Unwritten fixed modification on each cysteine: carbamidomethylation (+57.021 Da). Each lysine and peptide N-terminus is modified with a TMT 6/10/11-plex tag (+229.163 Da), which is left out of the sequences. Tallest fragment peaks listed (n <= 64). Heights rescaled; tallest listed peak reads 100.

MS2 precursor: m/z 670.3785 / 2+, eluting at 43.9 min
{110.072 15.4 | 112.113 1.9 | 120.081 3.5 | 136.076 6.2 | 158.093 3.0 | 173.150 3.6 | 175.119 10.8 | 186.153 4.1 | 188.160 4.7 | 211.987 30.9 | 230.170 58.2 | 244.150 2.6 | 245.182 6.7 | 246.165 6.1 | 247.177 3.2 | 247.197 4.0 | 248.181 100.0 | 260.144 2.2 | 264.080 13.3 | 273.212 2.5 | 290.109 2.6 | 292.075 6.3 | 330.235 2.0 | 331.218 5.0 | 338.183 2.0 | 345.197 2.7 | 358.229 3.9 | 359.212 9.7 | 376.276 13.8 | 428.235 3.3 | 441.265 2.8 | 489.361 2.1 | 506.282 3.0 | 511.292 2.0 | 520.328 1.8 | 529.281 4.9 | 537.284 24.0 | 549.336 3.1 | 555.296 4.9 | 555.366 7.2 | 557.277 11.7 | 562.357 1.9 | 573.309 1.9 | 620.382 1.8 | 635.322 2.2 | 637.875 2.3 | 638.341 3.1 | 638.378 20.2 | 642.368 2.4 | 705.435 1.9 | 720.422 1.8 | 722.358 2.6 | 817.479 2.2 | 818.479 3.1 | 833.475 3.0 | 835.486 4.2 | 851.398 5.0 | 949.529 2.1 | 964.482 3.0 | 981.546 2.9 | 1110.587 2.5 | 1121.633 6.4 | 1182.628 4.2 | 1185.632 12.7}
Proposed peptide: EFESEIK
How sure: 90%
Other possibilities: -
Calculated mass: 1338.7437 Da; Mass error: -0.9 ppm; Backbone bonds with an ion: 6 of 6
Assigned peaks:
120.081,immonium F
230.170,cleaved tag
331.218,a1
359.212,b1
376.276,y1
489.361,y2
506.282,b2
635.322,b3
705.435,y4
722.358,b4
851.398,b5
964.482,b6
981.546,y6

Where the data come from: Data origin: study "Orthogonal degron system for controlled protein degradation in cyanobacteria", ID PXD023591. The sample was obtained from Synechococcus elongatus PCC 7942 = FACHB-805. Sample conditions: strain: PCC 7942; method: TMT labelling, nanoLC-MS/MS Q Exactive HF-X, HCD DDA; mixed conditions: uninduced, 2 h induced, 4 h induced degron system (3 replicates each). The digesting enzyme was trypsin.